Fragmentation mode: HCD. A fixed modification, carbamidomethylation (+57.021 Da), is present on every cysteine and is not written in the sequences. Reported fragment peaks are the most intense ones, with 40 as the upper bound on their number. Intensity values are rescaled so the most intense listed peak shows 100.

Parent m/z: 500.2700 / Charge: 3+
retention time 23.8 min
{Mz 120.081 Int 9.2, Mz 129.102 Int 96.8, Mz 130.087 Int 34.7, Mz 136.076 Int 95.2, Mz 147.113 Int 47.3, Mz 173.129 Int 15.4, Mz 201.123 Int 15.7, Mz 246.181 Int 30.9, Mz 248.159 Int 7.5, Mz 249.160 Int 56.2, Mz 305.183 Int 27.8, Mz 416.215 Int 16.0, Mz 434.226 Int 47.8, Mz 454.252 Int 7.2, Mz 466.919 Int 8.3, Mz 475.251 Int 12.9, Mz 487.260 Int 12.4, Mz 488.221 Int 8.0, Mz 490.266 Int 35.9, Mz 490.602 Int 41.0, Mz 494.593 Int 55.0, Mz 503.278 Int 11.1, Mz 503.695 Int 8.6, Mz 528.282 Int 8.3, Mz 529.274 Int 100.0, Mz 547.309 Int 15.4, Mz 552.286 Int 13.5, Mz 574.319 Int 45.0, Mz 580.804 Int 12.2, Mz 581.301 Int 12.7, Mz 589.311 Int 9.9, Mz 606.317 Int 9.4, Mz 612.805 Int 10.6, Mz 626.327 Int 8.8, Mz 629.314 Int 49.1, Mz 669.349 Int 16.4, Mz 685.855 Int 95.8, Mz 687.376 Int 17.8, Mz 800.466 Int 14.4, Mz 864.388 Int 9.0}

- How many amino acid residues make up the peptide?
  Length: 12 residues.

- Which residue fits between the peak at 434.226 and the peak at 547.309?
  That is a gap of 113.083, so it matches leucine or isoleucine (L/I) (residue mass 113.084).

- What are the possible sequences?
  KLNRYNYIEGTK
Posterior probability: 0.99
Other candidates: none

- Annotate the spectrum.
  129.102 y1-H2O | 130.087 y1-NH3 | 136.076 Y immonium | 147.113 y1 | 248.159 y2 | 305.183 y3 | 416.215 y4-H2O | 434.226 y4 | 494.593 precursor-NH3 3+ | 547.309 y5 | 626.327 b10 2+ | 629.314 y10 2+ | 685.855 y11 2+

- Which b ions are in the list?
  b10.

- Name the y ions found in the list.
  y1, y2, y3, y4, y5, y10 and y11.

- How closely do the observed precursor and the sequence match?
  Theoretical m/z 500.2719; mass error -3.9 ppm.

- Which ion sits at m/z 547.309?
  The signal at m/z 547.309 corresponds to y5, namely the last 5 residues (IEGTK), charge 1+.